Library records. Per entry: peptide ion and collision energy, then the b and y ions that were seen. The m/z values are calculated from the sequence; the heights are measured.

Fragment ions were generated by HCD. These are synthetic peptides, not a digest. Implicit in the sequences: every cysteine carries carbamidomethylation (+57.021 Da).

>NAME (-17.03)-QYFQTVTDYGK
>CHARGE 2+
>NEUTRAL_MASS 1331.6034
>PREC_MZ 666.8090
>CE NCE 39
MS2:
#1 147.113 : 0.570 = y1
#2 204.134 : 0.760 = y2
#3 275.103 : 0.050 = b2
#4 367.198 : 1.000 = y3
#5 422.171 : 0.120 = b3
#6 482.225 : 0.310 = y4
#7 583.272 : 0.620 = y5
#8 682.341 : 0.230 = y6
#9 783.388 : 0.310 = y7
#10 911.447 : 0.040 = y8

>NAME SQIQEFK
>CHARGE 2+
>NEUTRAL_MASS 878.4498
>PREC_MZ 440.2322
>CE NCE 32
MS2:
#1 147.113 : 0.270 = y1
#2 216.098 : 0.980 = b2
#3 294.181 : 0.580 = y2
#4 329.182 : 0.030 = b3
#5 423.224 : 0.300 = y3
#6 551.282 : 0.400 = y4
#7 664.366 : 1.000 = y5

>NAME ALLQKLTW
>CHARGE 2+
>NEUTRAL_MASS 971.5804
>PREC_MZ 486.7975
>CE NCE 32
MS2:
#1 185.128 : 1.000 = b2
#2 205.097 : 0.900 = y1
#3 298.213 : 0.200 = b3
#4 306.145 : 0.450 = y2
#5 394.737 : 0.240 = y6²⁺
#6 426.271 : 0.100 = b4
#7 547.324 : 0.730 = y4
#8 667.450 : 0.150 = b6
#9 675.382 : 0.590 = y5
#10 768.498 : 0.120 = b7
#11 788.466 : 0.560 = y6

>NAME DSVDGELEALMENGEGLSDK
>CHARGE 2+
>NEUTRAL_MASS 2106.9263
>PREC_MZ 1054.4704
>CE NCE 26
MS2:
#1 147.113 : 0.040 = y1
#2 203.066 : 0.050 = b2
#3 262.140 : 0.080 = y2
#4 302.135 : 0.050 = b3
#5 349.172 : 0.320 = y3
#6 417.162 : 0.070 = b4
#7 462.256 : 0.040 = y4
#8 474.183 : 0.030 = b5
#9 519.277 : 0.280 = y5
#10 603.226 : 0.210 = b6
#11 648.320 : 0.070 = y6
#12 705.341 : 0.220 = y7
#13 716.310 : 0.180 = b7
#14 753.361 : 0.010 = y14²⁺
#15 819.384 : 0.360 = y8
#16 845.352 : 0.210 = b8
#17 916.389 : 0.390 = b9
#18 948.427 : 0.570 = y9
#19 953.441 : 0.030 = y18²⁺
#20 1029.474 : 0.280 = b10
#21 1079.467 : 1.000 = y10
#22 1160.514 : 0.090 = b11
#23 1192.551 : 0.590 = y11
#24 1263.589 : 0.620 = y12
#25 1289.557 : 0.050 = b12
#26 1392.631 : 0.370 = y13
#27 1403.599 : 0.010 = b13
#28 1505.715 : 0.220 = y14
#29 1691.779 : 0.020 = y16
#30 1806.806 : 0.010 = y17

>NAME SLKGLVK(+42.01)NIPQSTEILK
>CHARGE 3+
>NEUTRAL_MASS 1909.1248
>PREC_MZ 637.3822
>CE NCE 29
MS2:
#1 147.113 : 0.030 = y1
#2 201.123 : 0.040 = b2
#3 260.197 : 0.020 = y2
#4 373.281 : 0.010 = y3
#5 384.753 : 0.100 = b7²⁺
#6 441.774 : 0.140 = b8²⁺
#7 458.261 : 0.430 = y8²⁺
#8 498.316 : 0.130 = b9²⁺
#9 499.324 : 0.060 = b5
#10 514.803 : 0.020 = y9²⁺
#11 598.392 : 0.130 = b6
#12 603.371 : 0.020 = y5
#13 690.403 : 0.100 = y6
#14 768.498 : 0.090 = b7
#15 818.462 : 0.060 = y7
#16 882.541 : 0.290 = b8
#17 915.515 : 1.000 = y8
#18 995.625 : 0.090 = b9
#19 1028.599 : 0.020 = y9
#20 1142.642 : 0.030 = y10

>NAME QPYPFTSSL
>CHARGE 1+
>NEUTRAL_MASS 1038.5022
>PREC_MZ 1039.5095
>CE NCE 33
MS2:
#1 219.134 : 0.160 = y2
#2 226.119 : 0.100 = b2
#3 306.166 : 0.040 = y3
#4 389.182 : 0.530 = b3
#5 407.214 : 0.120 = y4
#6 486.235 : 0.050 = b4
#7 554.282 : 0.050 = y5
#8 651.335 : 1.000 = y6
#9 814.398 : 0.370 = y7
#10 908.415 : 0.180 = b8
#11 911.451 : 0.040 = y8

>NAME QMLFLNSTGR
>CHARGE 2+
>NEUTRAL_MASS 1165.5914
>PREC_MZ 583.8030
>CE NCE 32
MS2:
#1 175.119 : 0.220 = y1
#2 232.140 : 0.040 = y2
#3 260.106 : 0.270 = b2
#4 333.188 : 0.090 = y3
#5 373.190 : 0.200 = b3
#6 397.711 : 0.020 = y7²⁺
#7 420.220 : 0.230 = y4
#8 454.253 : 0.030 = y8²⁺
#9 520.259 : 0.030 = b4
#10 534.263 : 0.800 = y5
#11 647.347 : 0.960 = y6
#12 794.416 : 1.000 = y7
#13 907.500 : 0.940 = y8
#14 1038.540 : 0.090 = y9

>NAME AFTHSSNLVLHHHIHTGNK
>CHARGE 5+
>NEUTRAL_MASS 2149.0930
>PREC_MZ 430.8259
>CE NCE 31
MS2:
#1 147.113 : 0.510 = y1
#2 219.113 : 0.110 = b2
#3 261.156 : 0.120 = y2
#4 278.646 : 0.440 = y5²⁺
#5 318.177 : 0.260 = y3
#6 360.853 : 0.250 = y9³⁺
#7 398.548 : 0.080 = y10³⁺
#8 403.717 : 0.310 = y7²⁺
#9 419.225 : 0.690 = y4
#10 431.571 : 0.110 = y11³⁺
#11 472.246 : 0.770 = y8²⁺
#12 479.243 : 0.080 = b9²⁺
#13 532.279 : 0.110 = b14³⁺
#14 540.776 : 1.000 = y9²⁺
#15 556.284 : 0.990 = y5
#16 565.301 : 0.210 = y15³⁺
#17 597.318 : 0.960 = y10²⁺
#18 610.987 : 0.180 = y16³⁺
#19 646.852 : 0.390 = y11²⁺
#20 669.368 : 0.310 = y6
#21 703.394 : 0.090 = y12²⁺
#22 745.326 : 0.110 = b7
#23 760.416 : 0.110 = y13²⁺
#24 806.427 : 0.710 = y7
#25 858.410 : 0.090 = b8
#26 943.486 : 0.510 = y8

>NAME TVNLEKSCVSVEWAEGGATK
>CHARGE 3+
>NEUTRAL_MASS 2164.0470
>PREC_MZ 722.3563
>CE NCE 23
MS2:
#1 201.123 : 0.375 = b2
#2 315.166 : 0.125 = b3
#3 410.203 : 0.125 = y8²⁺
#4 428.250 : 0.083 = b4
#5 433.241 : 0.250 = y5
#6 557.293 : 0.042 = b5
#7 559.779 : 0.125 = b10²⁺
#8 562.283 : 0.458 = y6
#9 633.320 : 0.625 = y7
#10 673.835 : 0.250 = b12²⁺
#11 766.874 : 0.125 = b13²⁺
#12 804.888 : 0.042 = y15²⁺
#13 819.400 : 0.792 = y8
#14 869.409 : 0.208 = y16²⁺
#15 925.951 : 0.125 = y17²⁺
#16 932.451 : 0.042 = b8
#17 948.442 : 0.667 = y9
#18 982.973 : 1.000 = y18²⁺
#19 1031.519 : 0.125 = b9
#20 1032.507 : 0.083 = y19²⁺
#21 1047.510 : 0.167 = y10
#22 1118.551 : 0.125 = b10
#23 1134.543 : 0.250 = y11
#24 1217.620 : 0.083 = b11
#25 1346.662 : 0.125 = b12

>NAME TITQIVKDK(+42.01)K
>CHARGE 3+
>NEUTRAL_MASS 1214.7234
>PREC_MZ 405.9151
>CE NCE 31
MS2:
#1 147.113 : 0.160 = y1
#2 215.139 : 0.270 = b2
#3 280.674 : 0.010 = y4²⁺
#4 316.187 : 0.010 = b3
#5 330.208 : 0.050 = y5²⁺
#6 386.750 : 0.060 = y6²⁺
#7 432.245 : 0.050 = y3
#8 444.245 : 0.040 = b4
#9 450.779 : 0.060 = y7²⁺
#10 501.303 : 0.280 = y8²⁺
#11 557.845 : 0.020 = y9²⁺
#12 560.340 : 0.620 = y4
#13 659.409 : 0.840 = y5
#14 772.493 : 1.000 = y6
#15 900.551 : 0.060 = y7
#16 1001.599 : 0.030 = y8